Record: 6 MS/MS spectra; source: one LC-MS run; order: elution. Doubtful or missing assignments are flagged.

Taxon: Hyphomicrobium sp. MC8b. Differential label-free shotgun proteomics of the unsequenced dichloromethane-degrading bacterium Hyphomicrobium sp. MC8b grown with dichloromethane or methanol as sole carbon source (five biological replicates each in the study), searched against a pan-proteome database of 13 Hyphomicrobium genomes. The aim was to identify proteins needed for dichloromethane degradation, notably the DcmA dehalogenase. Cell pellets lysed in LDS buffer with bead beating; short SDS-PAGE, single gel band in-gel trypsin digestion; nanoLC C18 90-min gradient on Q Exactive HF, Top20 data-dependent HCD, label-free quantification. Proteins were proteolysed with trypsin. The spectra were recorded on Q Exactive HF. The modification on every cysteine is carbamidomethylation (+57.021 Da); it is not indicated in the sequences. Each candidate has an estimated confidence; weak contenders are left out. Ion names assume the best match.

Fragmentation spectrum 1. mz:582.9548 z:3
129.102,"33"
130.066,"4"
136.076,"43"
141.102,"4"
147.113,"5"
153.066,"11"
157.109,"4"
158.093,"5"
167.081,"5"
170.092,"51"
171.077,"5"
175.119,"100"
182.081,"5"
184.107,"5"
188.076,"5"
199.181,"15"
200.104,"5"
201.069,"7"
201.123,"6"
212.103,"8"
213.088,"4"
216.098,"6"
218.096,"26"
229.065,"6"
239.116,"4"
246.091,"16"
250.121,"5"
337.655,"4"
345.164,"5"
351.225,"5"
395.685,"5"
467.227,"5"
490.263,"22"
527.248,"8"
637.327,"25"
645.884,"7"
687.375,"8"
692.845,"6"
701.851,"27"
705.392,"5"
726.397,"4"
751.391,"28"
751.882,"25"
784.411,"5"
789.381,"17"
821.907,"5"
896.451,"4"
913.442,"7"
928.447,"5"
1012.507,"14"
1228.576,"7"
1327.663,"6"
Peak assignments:
175.119,y1
490.263,y4
789.381,y7
637.327,y11++
701.851,y12++
751.391,y13++
246.091,b2
345.164,b3
157.109,y1-H2O
158.093,y1-NH3
337.655,y6-H2O++
928.447,y8-NH3
692.845,y12-H2O++
229.065,b2-NH3
218.096,a2
201.123,VT internal
216.098,SQ internal
Peptide: NMVESQIRPSDVTDR
Conf.: 90%
Modifications: none | Calculated monoisotopic mass: 1745.8366 Da | Backbone bonds with an ion: 6 of 14 | Source protein: Protein-L-isoaspartate O-methyltransferase (SAMN04488557_1837, A0A1I7NET9)

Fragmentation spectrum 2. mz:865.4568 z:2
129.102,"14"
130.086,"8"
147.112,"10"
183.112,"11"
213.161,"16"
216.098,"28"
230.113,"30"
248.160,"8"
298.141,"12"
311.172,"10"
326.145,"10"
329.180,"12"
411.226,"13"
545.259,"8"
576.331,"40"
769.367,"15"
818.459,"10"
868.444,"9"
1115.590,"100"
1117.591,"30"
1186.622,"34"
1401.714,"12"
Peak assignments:
147.112,y1
248.160,y2
576.331,y5
818.459,y7
1115.590,y10
1186.622,y11
1401.714,y14
329.180,b3
129.102,y1-H2O
130.086,y1-NH3
183.112,b2-H2O
311.172,b3-H2O
216.098,QS internal
230.113,TQ internal
298.141,PAE internal
Peptide: VTQSGAAPAELETQVTK
Conf.: 90%
Modifications: none | Calculated monoisotopic mass: 1728.8894 Da | Backbone bonds with an ion: 7 of 16 | Source protein: Hydrophobe/amphiphile efflux-1 (HAE1) family protein (SAMN04488557_2892, A0A1I7NQE5)

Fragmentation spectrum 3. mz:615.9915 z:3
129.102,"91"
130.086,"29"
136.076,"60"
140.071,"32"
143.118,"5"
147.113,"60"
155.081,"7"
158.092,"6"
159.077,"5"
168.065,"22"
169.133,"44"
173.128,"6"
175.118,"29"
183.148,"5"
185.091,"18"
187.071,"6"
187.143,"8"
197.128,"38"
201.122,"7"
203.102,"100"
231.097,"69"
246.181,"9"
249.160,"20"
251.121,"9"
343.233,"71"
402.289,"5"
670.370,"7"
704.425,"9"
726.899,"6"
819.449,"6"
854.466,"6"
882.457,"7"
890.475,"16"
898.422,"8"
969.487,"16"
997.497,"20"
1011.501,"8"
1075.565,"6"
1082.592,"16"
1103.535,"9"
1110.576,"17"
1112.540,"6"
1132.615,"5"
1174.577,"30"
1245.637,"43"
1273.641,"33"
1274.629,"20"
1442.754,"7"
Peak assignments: none
Peptide: unidentified

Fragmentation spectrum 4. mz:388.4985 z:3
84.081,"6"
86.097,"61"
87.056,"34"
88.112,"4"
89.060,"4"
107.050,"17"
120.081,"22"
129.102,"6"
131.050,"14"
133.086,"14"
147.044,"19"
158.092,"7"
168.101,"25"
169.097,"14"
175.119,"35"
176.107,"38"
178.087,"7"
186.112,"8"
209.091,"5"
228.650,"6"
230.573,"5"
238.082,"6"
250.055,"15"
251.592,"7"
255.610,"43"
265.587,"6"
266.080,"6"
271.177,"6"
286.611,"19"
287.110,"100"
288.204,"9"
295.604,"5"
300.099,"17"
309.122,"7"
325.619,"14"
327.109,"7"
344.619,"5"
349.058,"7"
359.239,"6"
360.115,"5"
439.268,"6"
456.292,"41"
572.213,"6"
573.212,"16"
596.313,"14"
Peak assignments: none
Peptide: no confident match

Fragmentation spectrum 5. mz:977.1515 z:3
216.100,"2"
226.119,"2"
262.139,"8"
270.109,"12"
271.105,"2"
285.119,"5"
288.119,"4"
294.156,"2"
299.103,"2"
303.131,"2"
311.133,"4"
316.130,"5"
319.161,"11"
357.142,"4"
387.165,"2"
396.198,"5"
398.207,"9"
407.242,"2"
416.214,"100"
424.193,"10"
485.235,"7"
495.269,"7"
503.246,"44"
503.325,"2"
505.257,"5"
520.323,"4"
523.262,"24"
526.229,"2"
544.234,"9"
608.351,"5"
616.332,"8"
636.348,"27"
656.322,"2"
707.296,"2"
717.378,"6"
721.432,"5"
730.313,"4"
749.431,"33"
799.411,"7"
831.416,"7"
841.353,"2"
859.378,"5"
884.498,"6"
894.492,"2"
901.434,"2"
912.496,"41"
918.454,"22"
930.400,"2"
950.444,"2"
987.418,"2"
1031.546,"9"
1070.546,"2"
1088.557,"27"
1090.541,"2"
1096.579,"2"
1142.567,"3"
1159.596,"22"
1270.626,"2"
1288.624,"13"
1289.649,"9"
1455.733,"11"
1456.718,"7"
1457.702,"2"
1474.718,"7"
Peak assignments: none
Peptide: no confident match

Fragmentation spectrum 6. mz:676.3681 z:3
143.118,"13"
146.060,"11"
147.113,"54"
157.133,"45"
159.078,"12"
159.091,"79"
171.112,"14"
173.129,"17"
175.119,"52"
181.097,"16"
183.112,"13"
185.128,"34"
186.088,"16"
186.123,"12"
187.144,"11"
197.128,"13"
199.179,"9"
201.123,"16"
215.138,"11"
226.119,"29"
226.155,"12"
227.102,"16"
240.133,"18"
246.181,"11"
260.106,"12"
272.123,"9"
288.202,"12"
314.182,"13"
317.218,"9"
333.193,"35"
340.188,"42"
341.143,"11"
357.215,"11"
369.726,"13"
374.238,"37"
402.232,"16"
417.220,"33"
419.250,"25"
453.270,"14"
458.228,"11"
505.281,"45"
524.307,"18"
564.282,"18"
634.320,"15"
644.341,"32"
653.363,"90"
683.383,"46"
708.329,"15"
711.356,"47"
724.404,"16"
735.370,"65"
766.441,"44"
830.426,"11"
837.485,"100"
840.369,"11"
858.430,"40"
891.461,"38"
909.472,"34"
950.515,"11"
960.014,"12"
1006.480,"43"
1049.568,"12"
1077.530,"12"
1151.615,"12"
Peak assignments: none
Peptide: no peptide assigned